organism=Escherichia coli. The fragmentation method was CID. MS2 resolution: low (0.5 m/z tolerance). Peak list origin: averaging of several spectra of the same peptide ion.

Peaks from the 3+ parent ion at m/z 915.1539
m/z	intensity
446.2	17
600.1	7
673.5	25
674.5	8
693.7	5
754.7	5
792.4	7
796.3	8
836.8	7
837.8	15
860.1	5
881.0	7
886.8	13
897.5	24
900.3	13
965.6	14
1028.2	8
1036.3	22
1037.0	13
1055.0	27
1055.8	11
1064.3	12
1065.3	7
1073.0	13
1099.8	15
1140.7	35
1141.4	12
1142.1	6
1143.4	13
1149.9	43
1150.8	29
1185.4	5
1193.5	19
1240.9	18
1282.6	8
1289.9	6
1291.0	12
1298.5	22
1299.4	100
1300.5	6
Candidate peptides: {"TITSGGTPVQIDNTAGSATANLGAVSLVK": 0.90}
Modified residues: none
Formula: C116H199N33O43
Bonds covered: 8 of 28
From protein: Flagellin (fliC, P04949)
Residues: 278-306
Species: Escherichia coli
Identified fragments:
  1299.4 b28++
  1149.9 b25++
  1140.7 b25-H2O++
  673.5 y7
  1036.3 b22++
  1193.5 b26++
  1240.9 b27-H2O++
  446.2 y4
  965.6 y20++
  886.8 b19++
  900.3 y9
  796.3 b9-H2O
  674.5 y7 iso1
  693.7 b14++